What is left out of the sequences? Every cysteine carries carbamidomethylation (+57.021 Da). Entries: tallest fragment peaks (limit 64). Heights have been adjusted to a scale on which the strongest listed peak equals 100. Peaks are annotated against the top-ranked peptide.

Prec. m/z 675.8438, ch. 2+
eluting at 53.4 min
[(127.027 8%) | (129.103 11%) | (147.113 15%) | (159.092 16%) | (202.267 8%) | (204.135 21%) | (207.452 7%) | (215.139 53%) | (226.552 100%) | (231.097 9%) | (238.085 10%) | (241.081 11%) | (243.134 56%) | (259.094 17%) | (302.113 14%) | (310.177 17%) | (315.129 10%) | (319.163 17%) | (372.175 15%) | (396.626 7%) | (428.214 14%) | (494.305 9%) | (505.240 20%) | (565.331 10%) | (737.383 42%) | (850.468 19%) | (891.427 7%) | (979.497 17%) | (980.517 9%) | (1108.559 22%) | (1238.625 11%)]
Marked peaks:
129.103,y1-H2O+
147.113,y1+
215.139,a2+
231.097,int EE-CO
241.081,int EE-H2O
243.134,b2+
259.094,int EE
310.177,y2+
315.129,int GDAA
372.175,b3+
494.305,y4+
565.331,y5+
737.383,y7+
850.468,y8+
979.497,y9+
1108.559,y10+
Potential peptides: {"IEEELGDAAIYK": "99%"}
PTMs: none
Precursor mass error: +1.2 ppm
Explained intensity: 55%
Source protein: Enolase (eno, A0A1M7RZQ5)
Protein positions: 410-421
Organism: Fervidobacterium gondwanense
Precursor neutral mass: 1349.673 Da
Residues whose order the peaks leave open: I1-E2, G6-D7, A9-I10

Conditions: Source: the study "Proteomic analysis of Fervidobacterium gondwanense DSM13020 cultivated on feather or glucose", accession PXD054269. The origin of the sample is Fervidobacterium gondwanense DSM 13020. Sample details: strain: DSM 13020; genome: CP126501. Digestion was done with trypsin. Instrument of acquisition: Orbitrap Exploris 480.